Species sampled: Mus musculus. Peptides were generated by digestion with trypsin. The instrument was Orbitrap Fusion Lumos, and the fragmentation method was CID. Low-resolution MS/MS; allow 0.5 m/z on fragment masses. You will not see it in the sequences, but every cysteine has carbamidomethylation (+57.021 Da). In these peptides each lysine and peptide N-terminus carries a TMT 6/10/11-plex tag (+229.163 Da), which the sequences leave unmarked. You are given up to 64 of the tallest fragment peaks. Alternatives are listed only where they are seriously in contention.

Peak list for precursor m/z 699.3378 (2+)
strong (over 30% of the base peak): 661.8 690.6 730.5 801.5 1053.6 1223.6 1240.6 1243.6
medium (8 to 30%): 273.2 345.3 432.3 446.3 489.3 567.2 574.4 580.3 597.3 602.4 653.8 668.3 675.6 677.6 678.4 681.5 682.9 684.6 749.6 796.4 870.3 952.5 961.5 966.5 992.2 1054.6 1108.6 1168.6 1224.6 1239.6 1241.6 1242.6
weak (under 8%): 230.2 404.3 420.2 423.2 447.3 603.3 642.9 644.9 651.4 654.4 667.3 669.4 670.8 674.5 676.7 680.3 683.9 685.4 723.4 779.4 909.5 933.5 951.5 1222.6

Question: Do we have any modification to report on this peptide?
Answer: No, nothing to report.

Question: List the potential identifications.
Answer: DSGIQACFDR (99%)

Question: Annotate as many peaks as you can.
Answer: 1223.6 -> b9; 1053.6 -> y9; 730.5 -> b5; 690.6 -> precursor-H2O++; 801.5 -> b6; 602.4 -> b4; 345.3 -> b1; 961.5 -> b7; 1224.6 -> b9 isotope; 668.3 -> y5; 489.3 -> b3; 966.5 -> y8; 796.4 -> y6; 574.4 -> a4; 1054.6 -> y9 isotope; 273.2 -> y2-NH3; 446.3 -> y7-H2O++; 1108.6 -> b8; 580.3 -> y4-NH3; 597.3 -> y4; 432.3 -> b2; 420.2 -> y3-NH3; 651.4 -> y5-NH3; 404.3 -> a2; 933.5 -> a7; 909.5 -> y7; 603.3 -> b4 isotope; 779.4 -> y6-NH3; 669.4 -> y5 isotope

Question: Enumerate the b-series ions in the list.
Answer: b1, b2, b3, b4, b5, b6, b7, b8 and b9.

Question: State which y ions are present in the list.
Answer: y4, y5, y6, y7, y8 and y9.

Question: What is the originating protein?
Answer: Guanine nucleotide-binding protein G(t) subunit alpha-1 (Gnat1, P20612), residues 129 to 138.